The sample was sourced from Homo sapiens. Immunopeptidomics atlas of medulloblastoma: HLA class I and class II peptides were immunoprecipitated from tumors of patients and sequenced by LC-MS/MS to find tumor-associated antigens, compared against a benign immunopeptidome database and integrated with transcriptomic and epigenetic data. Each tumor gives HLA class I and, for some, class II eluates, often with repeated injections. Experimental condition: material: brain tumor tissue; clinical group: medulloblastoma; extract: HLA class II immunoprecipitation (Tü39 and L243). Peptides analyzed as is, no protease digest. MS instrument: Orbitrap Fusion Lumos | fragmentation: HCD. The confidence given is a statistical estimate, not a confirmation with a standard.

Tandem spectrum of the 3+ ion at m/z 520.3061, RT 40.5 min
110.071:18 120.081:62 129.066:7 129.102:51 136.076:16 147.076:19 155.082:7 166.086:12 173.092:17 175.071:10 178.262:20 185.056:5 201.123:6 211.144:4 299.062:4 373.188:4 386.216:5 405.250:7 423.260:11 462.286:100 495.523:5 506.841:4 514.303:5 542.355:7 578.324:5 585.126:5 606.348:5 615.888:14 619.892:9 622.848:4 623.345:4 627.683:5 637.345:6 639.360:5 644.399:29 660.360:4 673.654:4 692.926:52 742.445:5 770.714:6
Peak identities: y2 at 147.08, y10²⁺ at 542.36, y11²⁺ at 615.89, y12²⁺ at 644.40, y13²⁺ at 692.93, y13³⁺ at 462.29, b2 at 175.07, b14²⁺ at 742.45, y2-H2O at 129.07, prec-H2O³⁺ at 514.30, int. PGFA at 373.19, F immonium at 120.08
Putative peptide: SSPGFAIQKIRVKAG 99%
Modifications: none
Monoisotopic mass: 1557.8991 Da
Precursor mass error: -1.7 ppm
Explained intensity: 55%
Bonds covered: 6 of 14
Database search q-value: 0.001
Species: Homo sapiens
Order not fixed by the main ion series: A6-K13